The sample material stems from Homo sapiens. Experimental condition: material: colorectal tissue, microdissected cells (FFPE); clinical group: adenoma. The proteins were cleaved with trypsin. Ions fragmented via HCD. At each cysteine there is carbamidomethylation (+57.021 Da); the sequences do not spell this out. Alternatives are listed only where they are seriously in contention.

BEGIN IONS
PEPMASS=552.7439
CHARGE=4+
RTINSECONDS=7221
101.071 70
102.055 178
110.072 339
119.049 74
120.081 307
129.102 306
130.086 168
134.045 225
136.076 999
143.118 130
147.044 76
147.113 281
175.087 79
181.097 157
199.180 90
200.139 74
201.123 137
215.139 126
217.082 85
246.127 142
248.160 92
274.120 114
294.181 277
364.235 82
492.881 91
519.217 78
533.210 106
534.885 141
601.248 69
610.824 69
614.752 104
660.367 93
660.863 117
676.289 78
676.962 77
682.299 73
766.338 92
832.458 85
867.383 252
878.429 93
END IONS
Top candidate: YCCEHLLDHITN[Deamidated]NQDFK [0.40]; else YCCEHLLDHITNN[Deamidated]QDFK [0.30]; else YCCEHLLDHITNNQ[Deamidated]DFK [0.20]
The fragments leave the site open.
From protein: Protein phosphatase 1A (PPM1A, P35813) | Measured neutral mass: 2206.946 Da
Peak annotations for the leading candidate: 101.071 = immonium Q, 102.055 = immonium E, 110.072 = immonium H, 120.081 = immonium F, 129.102 = y1-18, 130.086 = y1-17, 136.076 = immonium Y, 147.113 = y1, 215.139 = int. IT, 217.082 = int. TN[Deamidated], 294.181 = y2, 364.235 = int. HLL, 614.752 = b9^2, 682.299 = y16^3, 766.338 = y6, 867.383 = y7